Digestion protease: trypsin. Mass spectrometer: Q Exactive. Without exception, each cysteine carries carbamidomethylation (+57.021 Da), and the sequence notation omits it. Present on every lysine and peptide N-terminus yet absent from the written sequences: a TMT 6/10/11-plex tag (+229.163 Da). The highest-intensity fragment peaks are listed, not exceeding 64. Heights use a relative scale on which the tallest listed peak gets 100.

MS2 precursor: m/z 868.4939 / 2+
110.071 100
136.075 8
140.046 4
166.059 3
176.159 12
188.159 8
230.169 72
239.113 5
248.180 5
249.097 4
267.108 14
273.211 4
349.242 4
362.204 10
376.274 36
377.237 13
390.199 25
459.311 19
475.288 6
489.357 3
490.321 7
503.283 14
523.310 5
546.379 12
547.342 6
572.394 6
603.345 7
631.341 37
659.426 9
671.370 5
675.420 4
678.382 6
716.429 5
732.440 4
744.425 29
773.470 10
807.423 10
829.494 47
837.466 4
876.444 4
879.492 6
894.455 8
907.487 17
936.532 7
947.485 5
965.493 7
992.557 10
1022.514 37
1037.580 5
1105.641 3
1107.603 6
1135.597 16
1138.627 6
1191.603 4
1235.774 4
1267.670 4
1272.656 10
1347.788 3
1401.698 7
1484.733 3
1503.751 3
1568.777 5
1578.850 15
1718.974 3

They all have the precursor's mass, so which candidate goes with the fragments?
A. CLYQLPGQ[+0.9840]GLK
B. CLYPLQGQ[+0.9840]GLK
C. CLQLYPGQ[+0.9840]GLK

CLQLYPGQ[+0.9840]GLK, labeled C.

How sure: 0.99
Matched peaks: 376.274 = y1, 489.357 = y2, 546.379 = y3, 675.420 = y4, 732.440 = y5, 829.494 = y6, 992.557 = y7, 1105.641 = y8, 390.199 = b1, 503.283 = b2, 631.341 = b3, 744.425 = b4, 907.487 = b5, 362.204 = a1, 475.288 = a2, 603.345 = a3, 716.429 = a4, 879.492 = a5, 136.075 = Y immonium, 230.169 = cleaved tag